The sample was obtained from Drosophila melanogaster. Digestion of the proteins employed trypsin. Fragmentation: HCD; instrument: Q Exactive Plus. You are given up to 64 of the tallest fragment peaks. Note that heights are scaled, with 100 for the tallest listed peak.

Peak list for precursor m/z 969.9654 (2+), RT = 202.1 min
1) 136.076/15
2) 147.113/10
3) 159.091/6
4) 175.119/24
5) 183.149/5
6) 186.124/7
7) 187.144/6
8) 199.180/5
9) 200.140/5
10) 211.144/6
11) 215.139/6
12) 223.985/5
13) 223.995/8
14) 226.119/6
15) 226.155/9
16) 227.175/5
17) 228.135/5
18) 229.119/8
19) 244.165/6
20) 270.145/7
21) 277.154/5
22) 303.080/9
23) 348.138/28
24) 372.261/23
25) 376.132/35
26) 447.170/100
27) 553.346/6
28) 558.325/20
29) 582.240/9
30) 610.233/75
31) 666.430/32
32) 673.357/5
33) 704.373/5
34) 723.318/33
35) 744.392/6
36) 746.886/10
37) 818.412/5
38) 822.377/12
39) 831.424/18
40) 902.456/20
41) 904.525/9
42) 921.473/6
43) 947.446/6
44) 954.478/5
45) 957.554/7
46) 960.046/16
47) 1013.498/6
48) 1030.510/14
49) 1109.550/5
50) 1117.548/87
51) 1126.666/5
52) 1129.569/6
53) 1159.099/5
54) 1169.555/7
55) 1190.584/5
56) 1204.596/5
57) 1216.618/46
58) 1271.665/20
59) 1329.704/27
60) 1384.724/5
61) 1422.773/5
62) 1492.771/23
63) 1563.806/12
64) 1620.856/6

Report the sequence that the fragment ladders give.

Precursor m/z 969.9654 at 2+ works out to 1937.916 Da neutral mass.

y-ion ladder, read starting at the C-terminus, from H2O plus a proton (19.018):
y1 147.113: +128.095 = K
y3 372.261: +225.148 = a mass that would fit K + P
y ion 558.325: +186.064 = a mass that would fit W, or A + D, or E + G
y ion 673.357: +115.032 = D
y ion 744.392: +71.035 = A
y ion 831.424: +87.032 = S
y ion 902.456: +71.032 = A
y ion 1030.510: +128.054 = Q
y ion 1117.548: +87.038 = S
y ion 1216.618: +99.070 = V
y ion 1329.704: +113.086 = L/I
y ion 1492.771: +163.067 = Y
y ion 1563.806: +71.035 = A
Subtracting the last y ion from MH+: 375.12 = a mass that would fit C(+125.05) + F

The b ions, taken from the N-terminus, build up from a proton (1.007):
b2 376.132: +375.125 = a mass that would fit C(+125.05) + F
b3 447.170: +71.038 = A
b4 610.233: +163.063 = Y
b5 723.318: +113.085 = L/I

Putting the steps together: [375.125 Da]AYLVSQASAD[186.064 Da][225.148 Da]K. This is not a full sequence. Leu and Ile weigh the same, so both are written L.

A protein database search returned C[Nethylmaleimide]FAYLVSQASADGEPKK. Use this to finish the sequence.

C[Nethylmaleimide]F accounts for the 375.125 gap (calc. 375.125).
GE accounts for the 186.064 gap (calc. 186.064).
PK accounts for the 225.148 gap (calc. 225.148).
The peptide's calculated mass is 1937.919 Da.

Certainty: confident
Labelled peaks: 136.076 = imm(Y), 147.113 = y1, 226.155 = int PK, 277.154 = int YL, 348.138 = a2, 372.261 = y3, 376.132 = b2, 447.170 = b3, 558.325 = y5, 582.240 = a4, 610.233 = b4, 673.357 = y6, 723.318 = b5, 744.392 = y7, 746.886 = y14(2+), 831.424 = y8, 902.456 = y9, 1013.498 = y10-17, 1030.510 = y10, 1117.548 = y11, 1216.618 = y12, 1329.704 = y13, 1492.771 = y14, 1563.806 = y15